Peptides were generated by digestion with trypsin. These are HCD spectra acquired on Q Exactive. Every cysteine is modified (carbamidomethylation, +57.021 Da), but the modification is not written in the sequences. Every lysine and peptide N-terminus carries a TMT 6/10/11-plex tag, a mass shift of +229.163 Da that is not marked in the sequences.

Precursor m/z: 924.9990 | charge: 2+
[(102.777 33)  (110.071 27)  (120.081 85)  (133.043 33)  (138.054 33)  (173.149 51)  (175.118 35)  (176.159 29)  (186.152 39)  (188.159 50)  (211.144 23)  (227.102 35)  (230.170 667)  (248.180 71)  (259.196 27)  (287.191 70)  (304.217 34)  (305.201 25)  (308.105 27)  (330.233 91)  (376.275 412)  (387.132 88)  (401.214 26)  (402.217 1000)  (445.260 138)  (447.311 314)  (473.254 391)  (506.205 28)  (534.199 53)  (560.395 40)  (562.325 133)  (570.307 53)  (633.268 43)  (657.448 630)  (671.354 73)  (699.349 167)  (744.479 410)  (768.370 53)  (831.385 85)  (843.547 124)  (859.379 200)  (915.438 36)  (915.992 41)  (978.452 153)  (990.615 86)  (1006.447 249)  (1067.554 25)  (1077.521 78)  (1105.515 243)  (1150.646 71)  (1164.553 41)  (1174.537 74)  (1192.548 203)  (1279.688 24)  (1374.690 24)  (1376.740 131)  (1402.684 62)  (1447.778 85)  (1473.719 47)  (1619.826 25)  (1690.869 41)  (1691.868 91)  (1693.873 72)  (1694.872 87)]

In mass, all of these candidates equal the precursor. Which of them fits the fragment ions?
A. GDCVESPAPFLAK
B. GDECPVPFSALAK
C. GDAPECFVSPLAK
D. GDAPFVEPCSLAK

C, sequence GDAPECFVSPLAK.

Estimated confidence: high, 99%
Fragment assignments: [(402.217, "b2"), (230.170, "cleaved tag"), (657.448, "y4"), (376.275, "y1"), (744.479, "y5"), (473.254, "b3"), (447.311, "y2"), (1006.447, "b7"), (1105.515, "b8"), (1192.548, "b9"), (859.379, "b6"), (699.349, "b5"), (978.452, "a7"), (445.260, "a3"), (1376.740, "y10"), (843.547, "y6"), (387.132, "int(PEC)"), (990.615, "y7"), (120.081, "immonium F"), (831.385, "a6"), (1447.778, "y11"), (1077.521, "a8"), (1174.537, "b9-H2O"), (671.354, "a5"), (1150.646, "y8"), (287.191, "b1"), (1402.684, "b11"), (570.307, "b4"), (534.199, "int(PECF)"), (1473.719, "b12"), (633.268, "int(PECFV)"), (915.992, "prec-H2O++"), (1164.553, "a9"), (560.395, "y3"), (227.102, "int(PE)"), (133.043, "immonium C(cam)"), (259.196, "a1"), (308.105, "int(CF)"), (1279.688, "y9"), (1374.690, "a11"), (211.144, "int(PL)")]